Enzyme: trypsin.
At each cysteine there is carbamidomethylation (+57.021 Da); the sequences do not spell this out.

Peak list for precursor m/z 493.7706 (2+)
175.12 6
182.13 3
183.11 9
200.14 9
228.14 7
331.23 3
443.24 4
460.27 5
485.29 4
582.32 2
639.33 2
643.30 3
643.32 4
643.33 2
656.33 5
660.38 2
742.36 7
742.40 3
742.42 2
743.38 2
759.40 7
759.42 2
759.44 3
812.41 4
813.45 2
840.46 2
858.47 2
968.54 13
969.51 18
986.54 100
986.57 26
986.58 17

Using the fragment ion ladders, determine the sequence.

Given a precursor m/z of 493.7706 and a charge of 2+, the neutral mass equals 985.527 Da.

y series read C-terminus first; origin at water plus a proton (19.018):
y1 175.12: +156.10 = R
y2 331.23: +156.11 = R
y3 460.27: +129.04 = E
y? 858.47: +398.20 = residues not identified by this step
From the last y ion up to MH+: 128.06 = Q

Start at 1.007 (a proton) and follow the b series from the N-terminus:
b2 228.14: +227.13 = possibly A + R, or L/I + N, or Q + V
b? 656.33: +428.19 = residues not identified by this step
b? 812.41: +156.08 = R
MH+ minus water minus the last b ion: 156.11 = R

Between the cleavages of b 228.14 and y 858.47, by the precursor mass: 99.07 = V
Between the cleavages of b 228.14 and y 460.27, by the precursor mass: 299.13 = residues not identified by this step

These steps get as far as QV(299.13 Da)ERR, leaving the gaps open.

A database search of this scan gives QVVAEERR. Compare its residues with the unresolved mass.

299.13: VAE, 299.148 by calculation
Calculated mass 985.530 Da; observed 985.527 Da.

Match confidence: very strong, 98%
Peak labels: 175.12 is y1; 228.14 is b2; 331.23 is y2; 443.24 is y3-NH3; 460.27 is y3; 643.32 is y5-NH3; 656.33 is b6; 759.40 is y6; 812.41 is b7; 840.46 is y7-H2O; 858.47 is y7; 986.54 is precursor